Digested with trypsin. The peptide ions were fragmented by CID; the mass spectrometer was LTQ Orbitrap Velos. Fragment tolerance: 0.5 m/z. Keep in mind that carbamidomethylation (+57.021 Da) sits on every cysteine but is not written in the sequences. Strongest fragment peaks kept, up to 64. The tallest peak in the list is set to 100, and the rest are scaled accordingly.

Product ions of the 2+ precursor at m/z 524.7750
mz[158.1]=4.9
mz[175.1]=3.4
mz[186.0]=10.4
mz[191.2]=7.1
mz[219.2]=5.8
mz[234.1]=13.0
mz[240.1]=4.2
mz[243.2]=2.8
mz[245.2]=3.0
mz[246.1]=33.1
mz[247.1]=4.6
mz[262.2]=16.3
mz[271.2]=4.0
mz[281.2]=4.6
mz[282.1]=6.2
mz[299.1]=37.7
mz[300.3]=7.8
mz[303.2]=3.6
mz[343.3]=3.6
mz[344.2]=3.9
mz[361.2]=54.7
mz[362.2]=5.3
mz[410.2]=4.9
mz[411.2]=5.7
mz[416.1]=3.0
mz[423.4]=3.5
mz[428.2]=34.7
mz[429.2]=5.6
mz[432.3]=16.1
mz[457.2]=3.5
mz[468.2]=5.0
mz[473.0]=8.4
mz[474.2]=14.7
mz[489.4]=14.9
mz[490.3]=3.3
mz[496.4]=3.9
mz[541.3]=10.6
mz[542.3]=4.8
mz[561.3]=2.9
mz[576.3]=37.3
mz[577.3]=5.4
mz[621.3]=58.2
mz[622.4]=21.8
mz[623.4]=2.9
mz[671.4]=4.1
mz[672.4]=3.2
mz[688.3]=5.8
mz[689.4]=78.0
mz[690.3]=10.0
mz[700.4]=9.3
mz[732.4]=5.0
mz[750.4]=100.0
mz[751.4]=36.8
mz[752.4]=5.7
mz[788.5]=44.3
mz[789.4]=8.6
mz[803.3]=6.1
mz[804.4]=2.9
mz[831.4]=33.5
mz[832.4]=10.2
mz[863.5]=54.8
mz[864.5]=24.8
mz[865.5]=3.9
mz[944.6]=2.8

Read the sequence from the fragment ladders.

The precursor, m/z 524.7750 with charge state 2+, has neutral mass 1047.535 Da.

y ladder, read from the C-terminal end, beginning with water plus a proton (19.018):
y1 175.1: +156.1 = R
y2 246.1: +71.0 = A
y3 361.2: +115.1 = D
y5 621.3: +260.1 = a gap, perhaps E + M, or F + L/I, or L/I + M(+15.99), or P + Y
y6 750.4: +129.1 = E
y7 863.5: +113.1 = L/I
Between the last y ion and the whole peptide (MH+): 185.0 = a gap, perhaps A + N, or G + K/Q

b-ion ladder, read starting at the N-terminus, from a single proton (1.007):
b2 186.0: +185.0 = a gap, perhaps A + N, or G + K/Q
b3 299.1: +113.1 = L/I
b4 428.2: +129.1 = E
b5 541.3: +113.1 = L/I
b6 688.3: +147.0 = F
b7 803.3: +115.0 = D
Final b -> MH+ less water: 227.2 = a gap, perhaps A + R, or K/Q + V, or L/I + N

Combined: (185.0 Da)LELFDAR. These steps give only the mass of each gap. L is written for L/I.

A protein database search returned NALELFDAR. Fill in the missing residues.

185.0: NA, 185.080 by calculation
Total: 1047.535 Da calculated, 1047.535 Da from the precursor.

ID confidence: very high
Peak labels: y1 175.1, b2 186.0, y2 246.1, a3 271.2, b3-18 281.2, b3-17 282.1, b3 299.1, y3-17 344.2, y3 361.2, y3+i 362.2, b4-18 410.2, b4-17 411.2, b4 428.2, b4+i 429.2, y7(2+) 432.3, b5 541.3, b5+i 542.3, y5 621.3, y5+i 622.4, b6-17 671.4, b6 688.3, y6-18 732.4, y6 750.4, y6+i 751.4, b7 803.3, b7+i 804.4, y7 863.5, y7+i 864.5